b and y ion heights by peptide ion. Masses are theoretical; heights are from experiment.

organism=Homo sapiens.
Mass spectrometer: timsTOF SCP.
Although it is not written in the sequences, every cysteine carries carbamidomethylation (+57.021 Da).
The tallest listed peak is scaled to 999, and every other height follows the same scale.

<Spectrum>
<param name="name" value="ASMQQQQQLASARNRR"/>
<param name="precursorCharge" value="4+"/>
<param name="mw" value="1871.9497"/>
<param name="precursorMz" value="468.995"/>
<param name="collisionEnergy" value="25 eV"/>
<peak_mz>290.117 331.220 415.739 418.175 472.281 536.310 546.234 600.339 664.369 728.398</peak_mz>
<int>889 519 609 739 999 460 679 450 669 480</int>
<label>"b3" "y2" "y7++" "b4" "y8++" "y9++" "b5" "y10++" "y11++" "y12++"</label>
</Spectrum>

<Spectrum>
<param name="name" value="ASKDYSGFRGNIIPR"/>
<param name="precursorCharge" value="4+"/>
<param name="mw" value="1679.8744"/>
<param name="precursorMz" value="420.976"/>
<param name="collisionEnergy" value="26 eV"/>
<peak_mz>272.172 283.134 287.171 326.650 385.256 402.198 486.791 498.340 515.301 535.257 558.817 565.262 592.278 640.349 669.404 697.862 1183.549</peak_mz>
<int>999 878 971 364 364 448 635 448 821 514 392 495 850 859 719 430 458</int>
<label>"y2" "b5++" "b3" "b6++" "y3" "b4" "y8++" "y4" "y9++" "b10++" "y10++" "b5" "b11++" "y11++" "y6" "y12++" "b11"</label>
</Spectrum>

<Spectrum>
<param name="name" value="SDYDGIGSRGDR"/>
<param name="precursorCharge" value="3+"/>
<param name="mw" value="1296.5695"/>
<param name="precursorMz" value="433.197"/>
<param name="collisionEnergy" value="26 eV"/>
<peak_mz>380.707 409.217 466.731 548.263 562.236 590.300 605.776</peak_mz>
<int>439 999 949 417 259 288 381</int>
<label>"y7++" "y8++" "y9++" "y10++" "b11++" "y5" "y11++"</label>
</Spectrum>

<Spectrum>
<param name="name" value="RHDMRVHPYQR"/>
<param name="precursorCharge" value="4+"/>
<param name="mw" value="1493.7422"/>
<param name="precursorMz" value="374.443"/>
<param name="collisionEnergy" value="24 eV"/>
<peak_mz>282.150 303.178 348.672 409.194 466.241 466.735 563.294 601.298</peak_mz>
<int>836 542 810 655 879 999 198 836</int>
<label>"y4++" "y2" "b5++" "b3" "y3" "b7++" "y4" "y9++"</label>
</Spectrum>

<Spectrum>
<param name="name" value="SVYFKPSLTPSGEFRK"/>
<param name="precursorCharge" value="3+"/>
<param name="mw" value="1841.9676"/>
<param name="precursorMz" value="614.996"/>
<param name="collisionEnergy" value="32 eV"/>
<peak_mz>303.214 318.677 350.171 410.719 450.282 497.239 512.279 579.325 609.828 625.334 636.346 673.875 697.354 723.378 809.419 820.431 828.941 878.475 921.479 922.503 1023.551 1218.648</peak_mz>
<int>303 476 303 999 303 528 518 382 398 309 261 408 371 565 513 544 230 272 214 136 220 52</int>
<label>"y2" "y5++" "b3" "y7++" "y3" "b4" "b9++" "y4" "y11++" "b5" "y5" "y12++" "b13++" "y6" "b7" "y7" "y14++" "y15++" "y8" "b8" "b9" "y11"</label>
</Spectrum>

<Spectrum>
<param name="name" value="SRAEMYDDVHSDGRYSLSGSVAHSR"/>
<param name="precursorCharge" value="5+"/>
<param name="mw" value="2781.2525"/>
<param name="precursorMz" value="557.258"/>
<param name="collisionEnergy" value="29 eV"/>
<peak_mz>262.151 315.178 399.210 427.179 444.220 470.247 569.315 575.261 582.294 602.756 646.272 660.344 688.855 703.786 713.369 746.369 789.885 853.351 858.414 935.395 968.378 1063.964</peak_mz>
<int>166 232 518 229 226 999 189 229 269 229 146 163 266 129 256 173 156 139 173 222 305 169</int>
<label>"y2" "b3" "y3" "b7++" "b4" "y4" "y5" "b5" "y11++" "b10++" "b11++" "y12++" "y13++" "b12++" "y7" "y14++" "y15++" "b7" "y16++" "b16++" "b8" "b19++"</label>
</Spectrum>

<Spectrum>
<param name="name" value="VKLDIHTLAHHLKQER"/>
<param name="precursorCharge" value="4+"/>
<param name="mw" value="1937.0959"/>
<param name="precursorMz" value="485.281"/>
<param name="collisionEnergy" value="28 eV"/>
<peak_mz>304.162 405.733 432.220 474.262 509.781 560.315 566.323 569.366 616.847 633.359 673.399 685.376 741.918 810.458 855.974 947.517 1018.554</peak_mz>
<int>472 479 999 361 208 576 618 409 229 590 229 534 402 270 472 250 146</int>
<label>"y2" "y6++" "y3" "y7++" "y8++" "y4" "y9++" "b5" "y10++" "b11++" "y5" "y11++" "y12++" "y6" "y14++" "y7" "y8"</label>
</Spectrum>

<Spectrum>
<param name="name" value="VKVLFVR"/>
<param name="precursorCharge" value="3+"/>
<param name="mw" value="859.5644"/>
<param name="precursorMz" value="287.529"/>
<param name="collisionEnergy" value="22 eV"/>
<peak_mz>274.187 327.239 421.256 440.323 534.340 633.408</peak_mz>
<int>693 999 908 465 590 511</int>
<label>"y2" "b3" "y3" "b4" "y4" "y5"</label>
</Spectrum>

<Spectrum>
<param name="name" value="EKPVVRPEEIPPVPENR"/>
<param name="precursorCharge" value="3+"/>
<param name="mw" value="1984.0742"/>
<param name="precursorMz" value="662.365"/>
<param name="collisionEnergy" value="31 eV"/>
<peak_mz>258.132 258.145 289.162 355.198 355.221 356.193 404.719 461.261 515.257 532.790 589.332 614.326 637.859 709.436 711.378 716.881 766.415 808.431 815.949 864.476 921.515 1050.558 1064.573 1177.658</peak_mz>
<int>183 172 145 151 208 168 999 166 242 119 115 94 125 159 106 102 55 193 119 582 38 128 142 23</int>
<label>"y4++" "b2" "y2" "b3" "b6++" "y6++" "y7++" "y8++" "y4" "b9++" "b10++" "y5" "b11++" "b6" "y6" "y12++" "y13++" "y7" "y14++" "y15++" "y8" "y9" "b9" "b10"</label>
</Spectrum>

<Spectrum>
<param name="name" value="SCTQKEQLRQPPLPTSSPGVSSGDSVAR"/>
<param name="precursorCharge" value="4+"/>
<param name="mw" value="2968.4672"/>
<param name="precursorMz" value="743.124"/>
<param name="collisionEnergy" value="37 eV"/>
<peak_mz>345.224 432.257 516.259 566.282 604.305 605.271 630.312 678.838 691.337 734.314 778.369 783.906 877.437 934.459 969.989 1031.512</peak_mz>
<int>462 999 612 612 250 662 524 549 549 549 762 861 312 524 662 275</int>
<label>"y3" "y4" "y11++" "b9++" "y6" "b5" "b10++" "b11++" "y7" "b6" "y8" "b13++" "y9" "y10" "b17++" "y11"</label>
</Spectrum>

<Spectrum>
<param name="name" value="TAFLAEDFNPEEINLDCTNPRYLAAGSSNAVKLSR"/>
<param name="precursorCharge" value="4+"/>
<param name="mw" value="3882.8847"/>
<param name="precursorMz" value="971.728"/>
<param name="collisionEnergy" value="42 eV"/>
<peak_mz>320.160 375.235 433.245 481.275 503.330 504.282 602.398 633.324 673.436 748.351 845.473 895.420 1009.463 1033.034 1090.547 1204.111 1235.558</peak_mz>
<int>999 322 623 913 537 666 483 752 365 236 226 483 591 526 236 505 333</int>
<label>"b3" "y3" "b4" "y9++" "y4" "b5" "y5" "b6" "y6" "b7" "y16++" "b8" "b9" "y19++" "y20++" "y22++" "b11"</label>
</Spectrum>